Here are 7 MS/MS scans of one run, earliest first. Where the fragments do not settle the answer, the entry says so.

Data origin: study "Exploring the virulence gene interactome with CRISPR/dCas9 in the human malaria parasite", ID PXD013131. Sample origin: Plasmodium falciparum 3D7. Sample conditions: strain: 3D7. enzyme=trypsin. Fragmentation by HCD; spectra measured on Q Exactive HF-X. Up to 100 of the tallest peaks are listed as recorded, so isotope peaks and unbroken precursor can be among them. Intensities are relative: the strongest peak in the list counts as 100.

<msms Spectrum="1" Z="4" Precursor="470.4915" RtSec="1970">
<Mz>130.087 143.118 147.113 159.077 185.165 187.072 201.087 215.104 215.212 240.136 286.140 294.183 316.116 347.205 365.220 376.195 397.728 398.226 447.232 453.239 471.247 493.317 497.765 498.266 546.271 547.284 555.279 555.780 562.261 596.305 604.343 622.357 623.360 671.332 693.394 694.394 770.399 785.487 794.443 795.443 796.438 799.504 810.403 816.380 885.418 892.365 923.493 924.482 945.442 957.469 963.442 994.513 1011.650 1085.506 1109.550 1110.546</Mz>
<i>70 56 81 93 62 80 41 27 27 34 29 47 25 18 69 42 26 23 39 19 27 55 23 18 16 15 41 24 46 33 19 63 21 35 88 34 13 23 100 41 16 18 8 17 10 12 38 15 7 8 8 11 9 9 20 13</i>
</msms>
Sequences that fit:
1. GET(-h2o)TTKAVDAETAEKAFK (outside chance)
2. GETTT(-h2o)KAVDAETAEKAFK (outside chance)
3. GETT(-h2o)TKAVDAETAEKAFK (outside chance)
Too few site-determining ions to place the modification firmly.
Protein match: Immunoglobulin G-binding protein G (spg, P06654)
Species: Streptococcus sp.
Ions assigned for the leading candidate:
130.087 → y1-NH3
147.113 → y1
159.077 → a2
187.072 → b2
201.087 → internal AE
215.104 → internal VD
286.140 → internal T(-h2o)TT
294.183 → y2
316.116 → internal DAE
347.205 → y6++
365.220 → y3
397.728 → y7++
398.226 → y7++ isotope
453.239 → y8-H2O++
493.317 → y4
497.765 → y9++
498.266 → y9++ isotope
546.271 → y10-H2O++
555.279 → y10++
555.780 → y10++ isotope
596.305 → y11-NH3++
604.343 → y5-H2O
622.357 → y5
623.360 → y5 isotope
671.332 → b7
693.394 → y6
694.394 → y6 isotope
770.399 → b8
794.443 → y7
795.443 → y7 isotope
923.493 → y8
994.513 → y9
1085.506 → b11
1109.550 → y10
1110.546 → y10 isotope

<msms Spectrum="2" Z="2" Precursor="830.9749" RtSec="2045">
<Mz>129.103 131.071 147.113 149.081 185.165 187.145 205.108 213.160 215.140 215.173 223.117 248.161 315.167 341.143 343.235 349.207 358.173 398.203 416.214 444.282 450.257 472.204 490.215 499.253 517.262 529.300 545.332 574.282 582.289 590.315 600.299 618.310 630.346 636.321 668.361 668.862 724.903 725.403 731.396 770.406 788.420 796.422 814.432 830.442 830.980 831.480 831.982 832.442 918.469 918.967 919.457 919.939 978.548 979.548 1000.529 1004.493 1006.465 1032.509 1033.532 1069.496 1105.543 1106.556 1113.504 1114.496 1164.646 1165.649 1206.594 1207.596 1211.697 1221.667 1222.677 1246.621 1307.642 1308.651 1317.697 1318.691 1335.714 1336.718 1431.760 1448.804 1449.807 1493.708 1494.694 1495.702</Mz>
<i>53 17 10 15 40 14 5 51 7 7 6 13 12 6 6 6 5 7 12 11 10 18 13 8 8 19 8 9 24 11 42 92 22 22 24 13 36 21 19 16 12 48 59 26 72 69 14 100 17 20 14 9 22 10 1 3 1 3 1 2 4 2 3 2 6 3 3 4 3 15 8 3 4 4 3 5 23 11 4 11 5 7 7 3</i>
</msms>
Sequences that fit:
1. LVINGK(cm)TLKGETTTK (favoured)
Ions assigned:
129.103 → y1-H2O
147.113 → y1
185.165 → a2
213.160 → b2
248.161 → y2
315.167 → internal KGE
343.235 → internal TLK
349.207 → y3
358.173 → internal NGK(cm)
416.214 → internal KGET
450.257 → y4
618.310 → y6-H2O
636.321 → y6
668.361 → y12++
668.862 → y12++ isotope
724.903 → y13++
725.403 → y13++ isotope
830.980 → precursor++
831.480 → precursor++ isotope
831.982 → precursor++ 2nd isotope
978.548 → y9
979.548 → y9 isotope
1164.646 → y10
1165.649 → y10 isotope
1211.697 → b11
1221.667 → y11
1222.677 → y11 isotope
1317.697 → y12-H2O
1318.691 → y12-NH3
1335.714 → y12
1336.718 → y12 isotope
1431.760 → y13-NH3
1448.804 → y13
1449.807 → y13 isotope

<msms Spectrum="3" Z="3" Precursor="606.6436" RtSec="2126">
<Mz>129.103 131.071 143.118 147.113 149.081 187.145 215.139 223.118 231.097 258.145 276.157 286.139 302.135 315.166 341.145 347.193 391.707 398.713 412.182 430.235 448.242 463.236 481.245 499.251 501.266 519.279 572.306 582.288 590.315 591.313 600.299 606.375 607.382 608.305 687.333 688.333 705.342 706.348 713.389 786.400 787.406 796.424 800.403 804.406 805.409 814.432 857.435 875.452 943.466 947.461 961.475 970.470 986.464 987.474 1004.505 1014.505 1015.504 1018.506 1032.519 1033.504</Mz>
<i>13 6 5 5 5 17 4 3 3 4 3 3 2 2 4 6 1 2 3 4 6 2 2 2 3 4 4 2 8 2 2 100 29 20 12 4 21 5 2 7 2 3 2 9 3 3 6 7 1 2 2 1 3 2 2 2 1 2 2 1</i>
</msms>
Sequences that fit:
1. TLKGETTTEAVD(-h2o)AATAEK (uncertain)
2. TLKGE(-h2o)TTTEAVDAATAEK (outside chance)
3. TLKGET(-h2o)TTEAVDAATAEK (outside chance)
4. TLKGETT(-h2o)TEAVDAATAEK (outside chance)
Too few site-determining ions to place the modification firmly.
Ions assigned for the leading candidate:
129.103 → y1-H2O
147.113 → y1
187.145 → a2
215.139 → b2
231.097 → internal ET
258.145 → y2-H2O
276.157 → y2
302.135 → internal TEA
315.166 → internal KGE
341.145 → internal D(-h2o)AAT
347.193 → y3
430.235 → y4-H2O
448.242 → y4
481.245 → b9++
501.266 → y5-H2O
519.279 → y5
572.306 → y6-H2O
590.315 → y6
591.313 → y6 isotope
687.333 → y7
688.333 → y7 isotope
713.389 → b7-H2O
786.400 → y8
787.406 → y8 isotope
814.432 → b8-H2O
857.435 → y9
943.466 → b9-H2O
961.475 → b9
1014.505 → b10-H2O
1015.504 → b10-H2O isotope
1032.519 → b10

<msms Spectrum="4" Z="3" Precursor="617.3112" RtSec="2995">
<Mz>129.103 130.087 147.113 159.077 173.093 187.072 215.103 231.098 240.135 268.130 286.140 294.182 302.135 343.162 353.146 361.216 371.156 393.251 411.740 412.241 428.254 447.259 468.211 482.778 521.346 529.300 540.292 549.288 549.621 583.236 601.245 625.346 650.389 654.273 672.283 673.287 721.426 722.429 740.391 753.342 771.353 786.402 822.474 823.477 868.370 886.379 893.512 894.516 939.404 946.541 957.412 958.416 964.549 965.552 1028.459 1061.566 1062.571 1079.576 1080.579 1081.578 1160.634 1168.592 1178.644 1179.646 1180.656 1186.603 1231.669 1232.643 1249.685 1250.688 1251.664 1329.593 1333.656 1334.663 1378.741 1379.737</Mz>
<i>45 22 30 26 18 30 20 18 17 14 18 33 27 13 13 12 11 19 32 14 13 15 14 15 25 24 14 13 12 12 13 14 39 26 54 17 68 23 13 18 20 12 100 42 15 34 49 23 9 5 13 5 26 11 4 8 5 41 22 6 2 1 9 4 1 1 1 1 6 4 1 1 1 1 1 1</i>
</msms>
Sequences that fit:
1. GET(-h2o)TTEAVDAATAEKVFK (uncertain)
2. GETT(-h2o)TEAVDAATAEKVFK (uncertain)
Too few site-determining ions to place the modification firmly.
Protein match: Immunoglobulin G-binding protein G (spg, P06654)
Species: Streptococcus sp.
Ions assigned for the leading candidate:
129.103 → y1-H2O
130.087 → y1-NH3
147.113 → y1
159.077 → a2
173.093 → internal AT
187.072 → b2
215.103 → internal VD
231.098 → internal TE
268.130 → internal T(-h2o)TT-H2O
286.140 → internal T(-h2o)TT
294.182 → y2
302.135 → internal TEA
343.162 → a4
353.146 → b4-H2O
361.216 → y6++
371.156 → b4
393.251 → y3
411.740 → y7++
412.241 → y7++ isotope
428.254 → internal AEKV
447.259 → y8++
482.778 → y9++
521.346 → y4
540.292 → y10++
583.236 → b6-H2O
601.245 → b6
625.346 → y12++
650.389 → y5
654.273 → b7-H2O
672.283 → b7
673.287 → b7 isotope
721.426 → y6
722.429 → y6 isotope
740.391 → y14++
753.342 → b8-H2O
771.353 → b8
822.474 → y7
823.477 → y7 isotope
868.370 → b9-H2O
886.379 → b9
893.512 → y8
894.516 → y8 isotope
939.404 → b10-H2O
946.541 → y9-H2O
957.412 → b10
958.416 → b10 isotope
964.549 → y9
965.552 → y9 isotope
1028.459 → b11
1061.566 → y10-H2O
1062.571 → y10-H2O isotope
1079.576 → y10
1080.579 → y10 isotope
1081.578 → y10 2nd isotope
1160.634 → y11-H2O
1178.644 → y11
1179.646 → y11 isotope
1180.656 → y11 2nd isotope
1231.669 → y12-H2O
1249.685 → y12
1250.688 → y12 isotope
1329.593 → b14

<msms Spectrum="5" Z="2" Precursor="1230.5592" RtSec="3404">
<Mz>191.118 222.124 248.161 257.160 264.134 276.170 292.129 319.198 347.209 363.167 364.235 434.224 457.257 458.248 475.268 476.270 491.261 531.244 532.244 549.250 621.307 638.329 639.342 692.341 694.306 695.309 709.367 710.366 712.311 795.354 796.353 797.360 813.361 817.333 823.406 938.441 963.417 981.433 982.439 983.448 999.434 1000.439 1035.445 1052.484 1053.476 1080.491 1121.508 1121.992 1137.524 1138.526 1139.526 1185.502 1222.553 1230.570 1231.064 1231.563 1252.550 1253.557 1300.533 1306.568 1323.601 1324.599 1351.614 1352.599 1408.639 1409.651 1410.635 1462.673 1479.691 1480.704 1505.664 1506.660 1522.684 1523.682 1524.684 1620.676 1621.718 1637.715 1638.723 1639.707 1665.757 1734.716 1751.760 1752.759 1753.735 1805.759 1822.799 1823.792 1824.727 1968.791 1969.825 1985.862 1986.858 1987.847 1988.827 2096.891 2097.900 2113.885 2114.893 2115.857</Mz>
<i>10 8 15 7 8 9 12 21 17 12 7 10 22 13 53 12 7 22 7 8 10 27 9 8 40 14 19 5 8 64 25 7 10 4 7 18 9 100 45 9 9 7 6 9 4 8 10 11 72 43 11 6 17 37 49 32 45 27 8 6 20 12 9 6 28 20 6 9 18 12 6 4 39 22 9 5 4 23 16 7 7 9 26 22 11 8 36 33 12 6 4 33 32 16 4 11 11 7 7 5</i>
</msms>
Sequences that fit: none found

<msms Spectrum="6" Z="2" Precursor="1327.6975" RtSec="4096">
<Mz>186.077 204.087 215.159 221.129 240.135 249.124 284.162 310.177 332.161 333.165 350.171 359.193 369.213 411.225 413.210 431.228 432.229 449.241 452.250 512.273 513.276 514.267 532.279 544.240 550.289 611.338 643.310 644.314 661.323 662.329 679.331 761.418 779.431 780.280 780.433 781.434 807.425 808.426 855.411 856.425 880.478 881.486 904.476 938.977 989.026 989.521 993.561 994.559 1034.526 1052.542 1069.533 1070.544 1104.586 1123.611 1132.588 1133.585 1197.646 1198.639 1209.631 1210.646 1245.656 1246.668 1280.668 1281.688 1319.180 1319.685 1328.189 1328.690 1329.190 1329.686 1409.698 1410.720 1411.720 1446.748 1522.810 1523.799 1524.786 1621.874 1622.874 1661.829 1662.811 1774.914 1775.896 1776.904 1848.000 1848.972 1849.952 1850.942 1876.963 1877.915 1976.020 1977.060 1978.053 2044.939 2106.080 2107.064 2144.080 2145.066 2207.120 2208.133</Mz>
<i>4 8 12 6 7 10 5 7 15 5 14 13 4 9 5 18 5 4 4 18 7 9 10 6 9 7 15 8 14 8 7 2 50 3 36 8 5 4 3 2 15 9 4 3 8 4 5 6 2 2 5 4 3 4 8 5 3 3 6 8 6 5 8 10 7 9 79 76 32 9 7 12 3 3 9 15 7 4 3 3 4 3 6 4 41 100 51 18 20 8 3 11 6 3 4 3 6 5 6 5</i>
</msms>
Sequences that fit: no reliable match

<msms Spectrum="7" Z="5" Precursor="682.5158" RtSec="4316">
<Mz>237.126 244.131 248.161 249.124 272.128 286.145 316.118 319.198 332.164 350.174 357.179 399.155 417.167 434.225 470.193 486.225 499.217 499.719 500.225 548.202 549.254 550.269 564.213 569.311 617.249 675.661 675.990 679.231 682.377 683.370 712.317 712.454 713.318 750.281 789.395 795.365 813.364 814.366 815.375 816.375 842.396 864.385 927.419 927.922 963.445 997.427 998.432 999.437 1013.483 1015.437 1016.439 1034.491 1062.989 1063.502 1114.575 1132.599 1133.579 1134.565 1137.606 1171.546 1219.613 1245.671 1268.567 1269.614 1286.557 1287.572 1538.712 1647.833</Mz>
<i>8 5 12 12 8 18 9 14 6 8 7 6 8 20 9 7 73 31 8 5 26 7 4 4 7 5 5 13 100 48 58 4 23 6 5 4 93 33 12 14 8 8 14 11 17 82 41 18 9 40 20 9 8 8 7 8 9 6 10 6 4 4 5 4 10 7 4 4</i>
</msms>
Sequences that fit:
1. AVDAETAEKAFKQYANDNGVDGVW(ox)TYDDATK (uncertain)
Ions assigned:
248.161 → y2
286.145 → b3
316.118 → internal DAE
319.198 → y3
357.179 → b4
434.225 → y4
486.225 → b5
499.217 → y8-H2O++
499.719 → y8-H2O++ isotope
500.225 → y8-H2O++ 2nd isotope
549.254 → y5
712.317 → y6
713.318 → y6 isotope
813.364 → y7
814.366 → y7 isotope
815.375 → y7 2nd isotope
997.427 → y8-H2O
998.432 → y8-H2O isotope
999.437 → y8-H2O 2nd isotope
1015.437 → y8
1016.439 → y8 isotope
1286.557 → y11